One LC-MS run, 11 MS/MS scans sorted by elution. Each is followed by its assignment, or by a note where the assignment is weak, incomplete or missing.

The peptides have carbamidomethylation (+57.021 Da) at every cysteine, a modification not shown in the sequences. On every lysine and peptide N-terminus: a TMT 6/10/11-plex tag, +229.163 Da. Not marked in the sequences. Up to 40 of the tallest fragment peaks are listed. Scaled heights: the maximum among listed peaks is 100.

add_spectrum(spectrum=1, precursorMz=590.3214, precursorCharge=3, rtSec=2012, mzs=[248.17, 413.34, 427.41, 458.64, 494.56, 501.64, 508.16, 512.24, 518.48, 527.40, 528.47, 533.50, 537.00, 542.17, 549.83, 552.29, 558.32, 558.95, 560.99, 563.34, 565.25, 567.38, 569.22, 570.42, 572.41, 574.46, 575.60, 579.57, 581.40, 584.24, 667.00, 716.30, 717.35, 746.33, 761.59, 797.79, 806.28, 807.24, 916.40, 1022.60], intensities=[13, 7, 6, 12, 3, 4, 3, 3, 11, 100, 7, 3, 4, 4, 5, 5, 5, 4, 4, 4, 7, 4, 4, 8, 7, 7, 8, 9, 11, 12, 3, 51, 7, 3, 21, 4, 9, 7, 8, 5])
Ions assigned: no ion series assigned
Proposed sequence: unknown

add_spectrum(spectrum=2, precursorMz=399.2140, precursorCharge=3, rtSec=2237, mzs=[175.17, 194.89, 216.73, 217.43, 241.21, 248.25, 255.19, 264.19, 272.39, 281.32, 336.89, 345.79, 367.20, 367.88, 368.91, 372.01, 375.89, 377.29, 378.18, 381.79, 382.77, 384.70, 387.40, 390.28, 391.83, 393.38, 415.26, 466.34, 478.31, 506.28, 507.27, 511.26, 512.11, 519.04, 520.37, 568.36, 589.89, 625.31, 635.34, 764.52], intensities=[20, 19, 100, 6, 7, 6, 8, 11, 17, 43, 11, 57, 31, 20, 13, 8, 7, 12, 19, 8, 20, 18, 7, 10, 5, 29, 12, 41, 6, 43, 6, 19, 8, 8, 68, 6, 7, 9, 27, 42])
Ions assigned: y3++ at 216.73 | y5++ at 345.79 | y4++ at 281.32 | b2 at 506.28 | b4 at 764.52 | p-H2O+++ at 393.38 | b3 at 635.34 | y1 at 175.17 | b4++ at 382.77 | b6++ at 511.26 | y4-H2O++ at 272.39 | b1 at 377.29 | y3-NH3 at 415.26 | y5-H2O++ at 336.89 | b2 M+1 at 507.27 | a2 at 478.31
Proposed sequence: FEEETRR - 80%; something else - 20%

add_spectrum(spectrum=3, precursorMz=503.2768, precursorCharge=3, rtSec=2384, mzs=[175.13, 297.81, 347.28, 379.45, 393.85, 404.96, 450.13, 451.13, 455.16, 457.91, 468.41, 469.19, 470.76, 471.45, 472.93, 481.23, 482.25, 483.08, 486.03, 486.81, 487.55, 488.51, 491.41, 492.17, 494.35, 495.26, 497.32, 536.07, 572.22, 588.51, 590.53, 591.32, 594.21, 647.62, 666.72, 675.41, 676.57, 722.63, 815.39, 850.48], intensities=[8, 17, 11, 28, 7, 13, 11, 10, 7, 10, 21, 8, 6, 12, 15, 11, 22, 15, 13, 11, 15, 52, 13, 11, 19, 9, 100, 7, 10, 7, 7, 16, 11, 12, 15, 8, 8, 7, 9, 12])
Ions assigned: no ion series assigned
Proposed sequence: unidentified

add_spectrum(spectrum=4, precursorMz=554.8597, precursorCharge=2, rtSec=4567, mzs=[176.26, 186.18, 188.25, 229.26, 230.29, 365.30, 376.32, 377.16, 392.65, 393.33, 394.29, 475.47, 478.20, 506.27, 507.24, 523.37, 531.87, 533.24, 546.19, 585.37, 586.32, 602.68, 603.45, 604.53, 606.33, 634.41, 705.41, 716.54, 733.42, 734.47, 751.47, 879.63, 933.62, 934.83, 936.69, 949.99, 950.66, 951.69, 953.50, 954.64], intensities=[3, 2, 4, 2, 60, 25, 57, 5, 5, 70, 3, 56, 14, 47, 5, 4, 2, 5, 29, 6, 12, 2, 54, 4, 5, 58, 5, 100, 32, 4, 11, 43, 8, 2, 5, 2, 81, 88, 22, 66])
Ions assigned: b4 at 716.54 | y3 at 393.33 | b3 at 603.45 | y4 at 506.27 | p-H2O++ at 546.19 | b3-NH3 at 586.32 | b3-H2O at 585.37 | y4 M+1 at 507.24 | b3 M+1 at 604.53 | y3 M+1 at 394.29 | y2-NH3 at 229.26
Proposed sequence: FLLLFAR - 25%; something else - 75%

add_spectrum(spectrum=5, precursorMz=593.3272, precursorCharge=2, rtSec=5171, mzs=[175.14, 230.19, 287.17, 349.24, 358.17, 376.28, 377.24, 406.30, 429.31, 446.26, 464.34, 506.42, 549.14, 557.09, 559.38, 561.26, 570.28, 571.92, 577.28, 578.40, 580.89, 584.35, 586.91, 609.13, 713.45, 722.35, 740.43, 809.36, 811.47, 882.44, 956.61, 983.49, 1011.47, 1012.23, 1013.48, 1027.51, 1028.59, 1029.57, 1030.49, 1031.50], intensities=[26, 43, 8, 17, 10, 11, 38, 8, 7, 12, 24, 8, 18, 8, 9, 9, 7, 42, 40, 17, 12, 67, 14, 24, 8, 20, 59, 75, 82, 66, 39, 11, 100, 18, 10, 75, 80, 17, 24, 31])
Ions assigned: b7 at 1011.47 | b5 at 811.47 | y7 at 809.36 | p-H2O++ at 584.35 | b6 at 882.44 | b4 at 740.43 | b3 at 577.28 | b1 at 377.24 | y1 at 175.14 | b2 at 464.34 | y5 at 609.13 | y6 at 722.35 | b3 M+1 at 578.40 | a1 at 349.24 | b2-H2O or y4 at 446.26 | a7 at 983.49 | y3-NH3 at 358.17 | b3-H2O at 559.38 | y2-NH3 at 287.17 | y4-NH3 at 429.31
Proposed sequence: FSIYAAER - 98%
Elemental formula: C52[13C]4H85N12[15N]O15
Precursor mass error: +0.5 ppm
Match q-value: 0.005

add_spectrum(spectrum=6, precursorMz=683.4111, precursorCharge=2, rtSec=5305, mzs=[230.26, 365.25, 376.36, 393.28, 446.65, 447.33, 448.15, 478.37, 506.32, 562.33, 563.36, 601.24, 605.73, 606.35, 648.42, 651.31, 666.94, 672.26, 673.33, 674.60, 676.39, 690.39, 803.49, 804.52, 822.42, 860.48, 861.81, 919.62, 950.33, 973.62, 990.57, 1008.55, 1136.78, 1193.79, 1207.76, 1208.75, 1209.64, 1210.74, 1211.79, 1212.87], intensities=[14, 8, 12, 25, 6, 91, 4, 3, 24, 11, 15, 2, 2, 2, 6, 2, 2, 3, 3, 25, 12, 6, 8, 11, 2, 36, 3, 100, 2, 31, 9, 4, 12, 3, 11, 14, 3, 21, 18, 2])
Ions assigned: no ion series assigned
Proposed sequence: unidentified

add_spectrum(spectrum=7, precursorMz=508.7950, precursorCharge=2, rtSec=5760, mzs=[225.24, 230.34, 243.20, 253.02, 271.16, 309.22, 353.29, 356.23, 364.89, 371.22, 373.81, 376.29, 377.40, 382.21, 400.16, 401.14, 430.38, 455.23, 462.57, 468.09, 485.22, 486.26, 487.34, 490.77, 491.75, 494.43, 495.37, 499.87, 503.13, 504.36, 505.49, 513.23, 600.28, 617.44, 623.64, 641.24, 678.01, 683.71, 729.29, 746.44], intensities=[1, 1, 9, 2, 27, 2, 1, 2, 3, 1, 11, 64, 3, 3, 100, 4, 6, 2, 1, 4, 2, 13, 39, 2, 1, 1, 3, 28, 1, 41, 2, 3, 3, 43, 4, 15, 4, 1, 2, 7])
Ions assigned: no ion series assigned
Proposed sequence: none found

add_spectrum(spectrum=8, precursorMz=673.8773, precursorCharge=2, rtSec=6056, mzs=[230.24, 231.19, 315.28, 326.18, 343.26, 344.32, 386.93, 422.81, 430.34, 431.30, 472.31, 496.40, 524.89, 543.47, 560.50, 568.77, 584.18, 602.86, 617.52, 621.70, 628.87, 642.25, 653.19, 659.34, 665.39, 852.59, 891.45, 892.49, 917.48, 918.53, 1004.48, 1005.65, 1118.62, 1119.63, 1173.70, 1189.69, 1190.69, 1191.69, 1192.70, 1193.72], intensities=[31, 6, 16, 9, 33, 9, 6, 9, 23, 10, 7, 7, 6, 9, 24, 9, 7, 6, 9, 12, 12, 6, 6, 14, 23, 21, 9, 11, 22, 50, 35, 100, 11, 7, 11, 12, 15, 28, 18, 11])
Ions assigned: y9 at 1004.48 | y3 or b1 at 343.26 | b2 at 430.34 | y8 at 917.48 | a1 at 315.28 | y3-NH3 at 326.18 | b6 at 891.45 | b4 at 584.18
Proposed sequence: ISPGFCLPAR - 80%; something else - 20%

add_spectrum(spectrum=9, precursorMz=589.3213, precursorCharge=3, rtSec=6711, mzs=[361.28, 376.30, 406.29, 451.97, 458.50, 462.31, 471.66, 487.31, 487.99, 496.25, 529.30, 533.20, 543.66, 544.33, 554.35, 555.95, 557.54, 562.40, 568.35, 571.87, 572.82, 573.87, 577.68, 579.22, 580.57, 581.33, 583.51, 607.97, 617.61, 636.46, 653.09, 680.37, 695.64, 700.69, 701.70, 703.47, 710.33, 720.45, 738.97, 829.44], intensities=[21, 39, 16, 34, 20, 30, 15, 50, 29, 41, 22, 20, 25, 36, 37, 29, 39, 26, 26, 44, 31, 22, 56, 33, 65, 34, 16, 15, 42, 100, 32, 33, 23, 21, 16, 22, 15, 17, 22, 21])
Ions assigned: b8++ at 487.31 | b10++ at 617.61 | b7++ at 451.97 | y6 at 680.37 | b11++ at 653.09 | y4 at 462.31 | b9++ at 543.66 | b12++ at 703.47 | y3 at 361.28 | y5 at 533.20 | p-H2O+++ at 583.51
Proposed sequence: TGSPQMAALFATSVR - 90%
Elemental formula: C74[13C]4H129N20[15N]O23S
Precursor mass error: +1.4 ppm
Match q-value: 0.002
Protein's organism: Paratrimastix pyriformis

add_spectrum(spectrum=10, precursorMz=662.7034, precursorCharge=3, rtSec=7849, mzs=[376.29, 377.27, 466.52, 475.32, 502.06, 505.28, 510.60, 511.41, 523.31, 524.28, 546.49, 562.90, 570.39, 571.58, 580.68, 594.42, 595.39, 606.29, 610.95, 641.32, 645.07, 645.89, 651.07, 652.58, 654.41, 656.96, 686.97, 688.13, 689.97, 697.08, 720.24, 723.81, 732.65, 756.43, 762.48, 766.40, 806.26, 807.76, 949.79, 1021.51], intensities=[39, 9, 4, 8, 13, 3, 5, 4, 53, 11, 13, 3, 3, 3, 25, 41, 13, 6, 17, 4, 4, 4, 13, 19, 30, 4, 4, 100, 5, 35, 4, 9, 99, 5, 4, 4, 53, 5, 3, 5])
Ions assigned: b12-H2O++ at 688.13 | b13++ at 732.65 | y2 at 523.31 | b14++ at 806.26 | y3 at 594.42 | y1 at 376.29 | b12++ at 697.08 | b11-H2O++ at 652.58 | b10++ at 610.95 | y3 M+1 at 595.39 | b8-H2O++ at 502.06 | b9++ at 546.49 | y2 M+1 at 524.28 | b13-H2O++ or b13-NH3++ at 723.81 | y1 M+1 at 377.27 | y5 at 766.40 | p-H2O+++ at 656.96 | y2-H2O at 505.28 | y9++ at 562.90
Proposed sequence: LFATAESAAETAAFK - 90%
Elemental formula: C85[13C]8H146N18[15N]2O27
Precursor mass error: +0.4 ppm
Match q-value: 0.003
Protein's organism: Paratrimastix pyriformis

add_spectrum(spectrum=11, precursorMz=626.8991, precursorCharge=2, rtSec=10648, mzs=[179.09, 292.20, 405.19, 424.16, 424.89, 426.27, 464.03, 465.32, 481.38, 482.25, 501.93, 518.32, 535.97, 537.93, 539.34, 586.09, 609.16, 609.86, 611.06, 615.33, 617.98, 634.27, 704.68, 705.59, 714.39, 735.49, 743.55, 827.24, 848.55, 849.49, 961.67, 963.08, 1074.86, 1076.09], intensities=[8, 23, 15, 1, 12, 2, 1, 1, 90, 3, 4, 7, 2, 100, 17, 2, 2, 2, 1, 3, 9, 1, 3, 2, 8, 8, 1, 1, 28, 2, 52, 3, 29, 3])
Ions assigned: no ion series assigned
Proposed sequence: not identified

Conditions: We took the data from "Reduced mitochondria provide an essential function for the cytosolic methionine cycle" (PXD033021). The analysed material came from Paratrimastix pyriformis. Experimental condition: material: cells; tmt channels: differential centrifugation subcellular fractions (LOPIT). Protease for the digest: trypsin. Measured on Orbitrap Fusion (CID). Expect fragment mass errors of up to 0.5 m/z.